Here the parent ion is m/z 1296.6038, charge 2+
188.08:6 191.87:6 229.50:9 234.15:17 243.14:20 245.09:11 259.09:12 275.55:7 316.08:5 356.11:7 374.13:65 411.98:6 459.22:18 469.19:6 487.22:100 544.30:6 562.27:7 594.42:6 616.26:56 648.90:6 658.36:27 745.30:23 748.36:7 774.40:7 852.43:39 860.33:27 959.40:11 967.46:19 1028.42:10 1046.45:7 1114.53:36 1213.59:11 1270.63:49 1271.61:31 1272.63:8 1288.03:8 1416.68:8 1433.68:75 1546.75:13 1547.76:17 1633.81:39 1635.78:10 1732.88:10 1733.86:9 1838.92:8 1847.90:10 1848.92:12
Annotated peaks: 234.15: y2 +SK | 544.30: y5 +PNV | 658.36: y7 +GG | 852.43: y9 +GH | 967.46: y10 +D | 1114.53: y11 +F | 1213.59: y12 +V | 1270.63: y13 +G | 1433.68: y14 +Y | 1546.75: y15 +I | 1633.81: y16 +S | 1732.88: y17 +V | 1847.90: y18 +D | 245.09: b2 +FN(-17.03) | 374.13: b3 +E | 487.22: b4 +I | 616.26: b5 +E | 745.30: b6 +E | 860.33: b7 +D | 959.40: b8 +V | 1046.45: b9 +S | 1028.42: b9-H2O | 459.22: a4 | 243.14: internal EI | 259.09: internal EE | 469.19: internal N(-17.03)EIE | 1547.76: y15 isotope
Top hit: FN(-17.03)EIEEDVSIYGVFDGHGGPNVSK
How sure: 0.75
Lower-ranked matches: anything else 0.25
Observed mass: 2591.193 Da

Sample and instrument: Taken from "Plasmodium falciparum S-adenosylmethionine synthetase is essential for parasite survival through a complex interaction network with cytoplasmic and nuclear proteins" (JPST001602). Experimental condition: organism: Plasmodium falciparum; strain: NF54; extract: streptavidin pull-down of biotinylated proteins; method: nanoLC-MS/MS Orbitrap Exploris 480 DDA positive mode. Digested with trypsin. Frag. method: HCD.